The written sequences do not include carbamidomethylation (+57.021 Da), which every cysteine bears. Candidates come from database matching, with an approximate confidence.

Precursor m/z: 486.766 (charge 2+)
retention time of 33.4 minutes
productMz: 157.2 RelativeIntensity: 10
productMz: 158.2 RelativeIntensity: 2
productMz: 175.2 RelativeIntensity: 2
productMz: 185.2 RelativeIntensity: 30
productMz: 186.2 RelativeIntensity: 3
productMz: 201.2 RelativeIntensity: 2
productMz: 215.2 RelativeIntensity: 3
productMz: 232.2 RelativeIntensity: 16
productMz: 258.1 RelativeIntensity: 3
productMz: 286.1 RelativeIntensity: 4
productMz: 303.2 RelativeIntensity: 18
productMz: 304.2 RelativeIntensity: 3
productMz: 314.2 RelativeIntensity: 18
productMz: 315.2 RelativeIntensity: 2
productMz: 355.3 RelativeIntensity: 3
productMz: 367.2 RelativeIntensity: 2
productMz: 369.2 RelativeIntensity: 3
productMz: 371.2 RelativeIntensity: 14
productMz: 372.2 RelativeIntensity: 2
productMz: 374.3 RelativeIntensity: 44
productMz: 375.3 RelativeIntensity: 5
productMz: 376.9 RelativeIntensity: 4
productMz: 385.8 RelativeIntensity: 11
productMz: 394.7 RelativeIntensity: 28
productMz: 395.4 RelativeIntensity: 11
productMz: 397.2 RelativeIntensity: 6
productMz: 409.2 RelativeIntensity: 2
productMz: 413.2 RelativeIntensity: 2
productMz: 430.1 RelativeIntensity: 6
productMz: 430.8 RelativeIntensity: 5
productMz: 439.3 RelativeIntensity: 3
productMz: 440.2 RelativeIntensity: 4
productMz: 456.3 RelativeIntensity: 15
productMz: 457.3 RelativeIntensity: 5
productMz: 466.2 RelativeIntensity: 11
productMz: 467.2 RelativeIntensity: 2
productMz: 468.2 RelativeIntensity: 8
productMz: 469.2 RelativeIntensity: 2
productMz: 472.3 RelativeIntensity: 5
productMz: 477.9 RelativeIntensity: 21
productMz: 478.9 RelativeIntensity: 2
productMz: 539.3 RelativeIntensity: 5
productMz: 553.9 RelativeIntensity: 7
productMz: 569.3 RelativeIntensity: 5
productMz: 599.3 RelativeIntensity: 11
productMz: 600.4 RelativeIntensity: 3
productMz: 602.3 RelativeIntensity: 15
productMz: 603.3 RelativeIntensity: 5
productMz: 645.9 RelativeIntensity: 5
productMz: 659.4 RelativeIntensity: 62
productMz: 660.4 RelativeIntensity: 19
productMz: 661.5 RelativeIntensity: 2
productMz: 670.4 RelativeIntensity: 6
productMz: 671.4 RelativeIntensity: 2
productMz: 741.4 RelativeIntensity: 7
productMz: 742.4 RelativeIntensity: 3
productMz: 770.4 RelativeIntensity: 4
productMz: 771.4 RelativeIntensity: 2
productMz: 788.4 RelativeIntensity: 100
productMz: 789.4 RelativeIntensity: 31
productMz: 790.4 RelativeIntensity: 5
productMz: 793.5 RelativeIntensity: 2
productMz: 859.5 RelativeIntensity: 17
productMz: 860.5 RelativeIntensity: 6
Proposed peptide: IAEGLDAAGR, near certain, 99%
Formula: C40H69N13O15 | Intensity explained: 77% | Bond coverage: 8 of 9
Interpreted peaks:
a2 or y1-18: 157.2
y1: 175.2
b2: 185.2
y2-17: 215.2
y2: 232.2
y3: 303.2
b3: 314.2
b4: 371.2
b4 M+1: 372.2
y4: 374.3
y4 M+1: 375.3
y8-18^2+: 385.8
y8^2+: 394.7
y5-17: 472.3
precursor-18^2+: 477.9
b6: 599.3
b6 M+1: 600.4
y6: 602.3
y6 M+1: 603.3
y7: 659.4
y7 M+1: 660.4
b7: 670.4
b7 M+1: 671.4
b8: 741.4
b8 M+1: 742.4
y8: 788.4
y8 M+1: 789.4
y9: 859.5
y9 M+1: 860.5

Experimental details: Sample conditions: organism: Azotobacter chroococcum; strain: NCIMB 8003; material: cells. The digestion used trypsin. The instrument in this experiment was Orbitrap Fusion; ions were fragmented by CID. The fragment scans are low resolution (about ±0.5 m/z).